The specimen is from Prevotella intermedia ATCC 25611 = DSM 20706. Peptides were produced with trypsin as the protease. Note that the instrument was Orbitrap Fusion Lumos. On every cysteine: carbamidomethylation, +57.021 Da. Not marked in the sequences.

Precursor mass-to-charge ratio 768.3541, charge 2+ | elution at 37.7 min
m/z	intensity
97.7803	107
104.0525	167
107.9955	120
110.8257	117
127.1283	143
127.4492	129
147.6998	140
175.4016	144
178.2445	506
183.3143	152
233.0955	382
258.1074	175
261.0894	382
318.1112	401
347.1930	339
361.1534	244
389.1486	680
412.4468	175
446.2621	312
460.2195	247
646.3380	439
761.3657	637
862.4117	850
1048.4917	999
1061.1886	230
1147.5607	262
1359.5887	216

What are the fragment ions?
347.1930 y3
446.2621 y4
646.3380 y6
761.3657 y7
862.4117 y8
1048.4917 y9
1147.5607 y10
261.0894 b2
318.1112 b3
389.1486 b4
233.0955 a2
361.1534 a4
258.1074 EGA internal
104.0525 immonium M

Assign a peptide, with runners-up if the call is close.
MEGAVWTN(+0.98)AEVAEK
Posterior probability: 0.99

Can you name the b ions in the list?
b2, b3 and b4.